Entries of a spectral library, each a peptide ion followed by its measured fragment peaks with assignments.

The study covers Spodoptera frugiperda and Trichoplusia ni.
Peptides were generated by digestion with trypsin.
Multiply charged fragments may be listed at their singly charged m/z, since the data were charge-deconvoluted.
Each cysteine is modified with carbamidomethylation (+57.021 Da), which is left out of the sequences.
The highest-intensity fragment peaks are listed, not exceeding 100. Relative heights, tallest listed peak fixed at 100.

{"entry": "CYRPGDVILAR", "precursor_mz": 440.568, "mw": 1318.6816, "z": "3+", "mz": [1159.661, 996.595, 979.572, 848.373, 840.495, 831.345, 820.379, 769.362, 766.402, 751.292, 749.302, 732.276, 731.285, 707.445, 705.356, 702.299, 699.346, 696.350, 677.320, 667.322, 653.325, 638.295, 635.355, 622.332, 619.320, 610.396, 590.340, 589.270, 581.279, 571.394, 549.279, 524.285, 522.270, 511.301, 480.202, 472.325, 463.176, 444.221, 426.211, 402.246, 398.215, 389.252, 359.240, 359.200, 342.214, 329.194, 320.169, 319.653, 303.145, 296.106, 270.108, 267.116, 262.152, 261.157, 251.150, 249.160, 246.156, 235.143, 229.132, 228.134, 227.175, 215.139, 214.107, 213.160, 201.123, 199.181, 197.129, 196.144, 196.096, 187.144, 187.108, 185.165, 185.129, 183.149, 183.113, 183.054, 175.119, 173.129, 171.113, 169.134, 166.087, 159.113, 158.092, 157.134, 157.108, 156.077, 147.113, 144.081, 143.118, 141.102, 136.076, 133.043, 130.086, 129.102, 120.081, 116.071, 115.087, 114.066, 112.087, 110.072], "intensity": [20, 13, 3, 18, 7, 6, 4, 8, 12, 9, 100, 25, 8, 7, 7, 4, 10, 15, 5, 12, 21, 4, 6, 6, 4, 5, 3, 5, 4, 10, 5, 6, 4, 4, 9, 49, 11, 5, 6, 10, 5, 3, 82, 5, 6, 4, 3, 4, 5, 11, 9, 8, 13, 9, 6, 14, 26, 6, 12, 6, 8, 6, 11, 7, 7, 21, 9, 4, 4, 10, 8, 18, 6, 4, 7, 4, 74, 4, 4, 4, 8, 22, 14, 9, 4, 17, 20, 21, 8, 4, 55, 13, 13, 31, 35, 6, 6, 4, 6, 39], "label": ["y10", "y9", "y9-17", "b7", "y8", "b7-17", "a7", "", "", "", "b6", "b6-17", "", "", "", "", "", "", "", "", "", "", "", "", "", "", "", "", "", "y5", "", "", "", "", "b3", "y4", "b3-17", "", "internal RPGD", "", "", "", "y3", "", "y3-17", "", "internal YR", "", "", "a2", "internal PGD", "", "", "", "", "", "y2", "", "y2-17", "", "internal IL", "", "", "internal VI", "", "internal IL-28", "", "", "", "", "", "internal VI-28", "internal LA", "", "", "", "y1", "", "", "", "", "", "y1-17", "internal LA-28", "y1-18", "", "", "", "", "", "imm. Y", "a1", "", "", "", "", "", "", "imm. R-17", ""]}
Probability: 99%

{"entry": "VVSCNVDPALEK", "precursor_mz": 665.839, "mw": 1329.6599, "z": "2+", "mz": [1331.688, 1329.662, 1293.655, 1232.627, 1214.614, 1132.529, 1103.586, 1086.563, 1045.496, 1002.537, 1000.511, 985.513, 890.453, 885.466, 874.480, 873.475, 868.435, 857.447, 856.460, 803.424, 771.430, 746.422, 745.421, 689.383, 672.354, 633.338, 632.336, 615.311, 593.355, 576.208, 574.356, 557.329, 552.296, 539.320, 526.251, 518.295, 487.323, 461.181, 460.277, 456.209, 433.185, 429.235, 411.224, 405.209, 397.209, 389.239, 374.240, 362.112, 358.172, 345.177, 328.151, 314.170, 310.139, 286.175, 284.124, 282.180, 276.167, 261.156, 258.143, 248.070, 244.128, 243.131, 240.097, 235.074, 230.113, 230.080, 228.134, 227.102, 226.118, 220.074, 215.138, 214.118, 213.087, 213.033, 212.103, 204.134, 199.144, 199.107, 195.075, 187.143, 187.108, 186.121, 185.128, 175.119, 171.149, 169.097, 158.092, 157.133, 147.113, 147.076, 141.102, 136.076, 133.043, 131.081, 130.086, 129.102, 129.066, 120.081, 119.081, 110.071], "intensity": [9, 6, 4, 16, 6, 20, 37, 4, 6, 14, 8, 4, 8, 18, 19, 6, 3, 4, 3, 4, 8, 18, 7, 6, 19, 12, 7, 4, 3, 3, 9, 100, 5, 4, 5, 6, 3, 5, 5, 4, 3, 4, 14, 7, 4, 13, 6, 9, 5, 3, 11, 4, 6, 5, 11, 9, 28, 15, 13, 22, 4, 5, 10, 6, 7, 4, 4, 31, 5, 5, 6, 4, 5, 7, 5, 3, 31, 37, 4, 5, 5, 4, 19, 27, 86, 11, 5, 33, 24, 3, 3, 11, 8, 3, 11, 29, 8, 8, 5, 14], "label": ["", "", "", "", "", "y10", "", "", "y9", "", "", "", "", "y8", "", "", "y8-17", "", "", "", "y7", "", "", "", "y6", "", "", "", "", "", "", "y5", "", "y5-18", "", "", "", "internal VSCN", "y4", "", "", "", "internal PALE", "", "internal DPAL", "y3", "", "internal SCN", "", "", "", "internal ALE", "", "b3", "internal DPA", "internal PAL", "", "", "y2-18", "", "", "", "", "", "", "", "", "", "", "", "", "", "", "", "", "", "b2", "", "", "", "", "", "", "", "a2", "", "", "", "y1", "", "", "", "imm. C(cam)", "", "y1-17", "y1-18", "", "", "", ""]}
Probability: 99%

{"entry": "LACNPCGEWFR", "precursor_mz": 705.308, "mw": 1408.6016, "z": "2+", "mz": [1307.497, 1296.533, 1281.647, 1236.460, 1225.488, 1208.458, 1166.620, 1076.432, 1065.457, 1048.427, 1031.408, 1019.553, 951.413, 934.386, 922.501, 885.506, 876.437, 860.409, 854.360, 809.414, 785.434, 759.355, 722.383, 694.330, 687.454, 637.308, 569.278, 508.266, 444.154, 414.178, 410.173, 391.198, 373.186, 368.195, 346.175, 346.120, 345.159, 330.193, 322.187, 312.180, 311.105, 309.106, 275.081, 274.187, 263.139, 261.126, 258.054, 247.085, 245.129, 244.129, 242.149, 241.082, 240.098, 237.122, 235.144, 235.119, 233.131, 232.075, 230.060, 227.102, 226.119, 217.133, 216.099, 215.139, 215.048, 213.087, 212.102, 211.144, 209.091, 204.134, 201.123, 199.181, 199.108, 197.128, 195.076, 191.081, 187.144, 185.128, 184.072, 183.149, 183.113, 183.055, 175.119, 174.054, 173.129, 169.133, 158.093, 157.134, 147.113, 146.060, 136.076, 133.043, 130.086, 129.102, 129.066, 120.081, 116.017, 115.087, 112.087, 110.072], "intensity": [2, 3, 9, 3, 12, 3, 11, 3, 22, 3, 8, 42, 100, 4, 8, 2, 3, 2, 13, 15, 2, 2, 7, 15, 3, 2, 3, 12, 4, 3, 10, 9, 5, 2, 3, 2, 9, 4, 5, 4, 3, 3, 16, 13, 7, 4, 6, 3, 2, 7, 2, 3, 2, 2, 8, 3, 9, 5, 9, 4, 8, 2, 2, 3, 2, 3, 2, 6, 3, 2, 4, 2, 2, 3, 2, 3, 2, 15, 5, 6, 4, 3, 31, 5, 6, 3, 4, 16, 6, 5, 23, 35, 4, 21, 4, 17, 3, 4, 2, 13], "label": ["", "y10", "", "", "y9", "y9-17", "", "", "y8", "y8-17", "", "", "y7", "y7-17", "", "", "", "", "y6", "", "", "", "", "y5", "", "y4", "", "y3", "internal PCGE", "", "", "", "", "", "", "internal ACN", "b3", "", "y2", "", "", "", "", "", "", "", "", "", "", "", "", "", "", "", "", "", "", "", "", "", "", "", "", "", "", "", "", "", "", "", "", "", "", "", "", "", "", "b2", "", "", "", "", "y1", "", "", "", "y1-17", "a2", "", "", "", "imm. C(cam)", "", "", "", "imm. F", "", "", "imm. R-17", ""]}
Probability: 99%

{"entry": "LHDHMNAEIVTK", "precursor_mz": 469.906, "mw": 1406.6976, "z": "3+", "mz": [948.398, 931.373, 920.400, 873.485, 838.417, 835.310, 819.366, 819.359, 807.317, 774.424, 768.387, 756.410, 756.403, 748.318, 738.394, 729.405, 709.373, 708.373, 706.271, 698.253, 660.394, 645.375, 644.374, 635.233, 630.336, 618.352, 589.355, 562.339, 561.336, 551.245, 544.313, 503.236, 490.298, 475.242, 474.703, 460.312, 452.176, 428.207, 408.198, 390.150, 389.251, 372.140, 366.178, 348.167, 347.229, 322.691, 315.130, 314.169, 308.172, 276.167, 259.075, 253.093, 251.149, 248.161, 244.165, 238.124, 235.084, 234.124, 230.149, 229.118, 225.099, 223.156, 219.080, 218.150, 215.139, 213.087, 211.144, 209.103, 201.123, 201.087, 195.075, 194.092, 192.076, 191.084, 186.087, 185.165, 183.113, 181.109, 178.134, 175.119, 173.092, 171.113, 167.093, 167.081, 166.098, 166.061, 159.113, 158.092, 156.077, 155.081, 150.066, 147.113, 143.118, 141.102, 136.076, 130.086, 129.102, 122.072, 120.081, 110.072], "intensity": [27, 10, 11, 6, 8, 30, 6, 18, 4, 22, 22, 7, 5, 29, 4, 13, 26, 6, 10, 5, 6, 52, 19, 20, 42, 5, 7, 38, 25, 4, 4, 28, 30, 10, 16, 11, 17, 5, 6, 9, 19, 16, 13, 4, 16, 4, 9, 7, 16, 14, 13, 32, 24, 47, 7, 11, 4, 11, 12, 22, 11, 8, 4, 6, 6, 5, 4, 55, 51, 7, 9, 7, 10, 4, 9, 4, 6, 8, 7, 27, 5, 7, 7, 6, 12, 19, 4, 5, 5, 4, 9, 52, 35, 4, 15, 46, 66, 7, 14, 100], "label": ["b8", "b8-17", "a8", "", "", "", "", "b7", "", "", "", "", "", "b6", "", "", "", "", "", "", "y6", "", "", "", "", "", "y5", "", "", "", "", "b4", "", "a4", "b8^2", "y4", "", "", "", "internal HDH", "", "", "b3", "b3-18", "y3", "", "internal NAE", "internal AEI", "", "", "", "", "b2", "y2", "", "", "", "", "y2-18", "", "", "a2", "", "", "", "", "", "", "", "", "", "", "", "", "", "", "", "", "", "", "", "", "", "", "", "", "", "", "", "", "", "y1", "", "", "", "y1-17", "y1-18", "", "", "imm. H"]}
Probability: 99%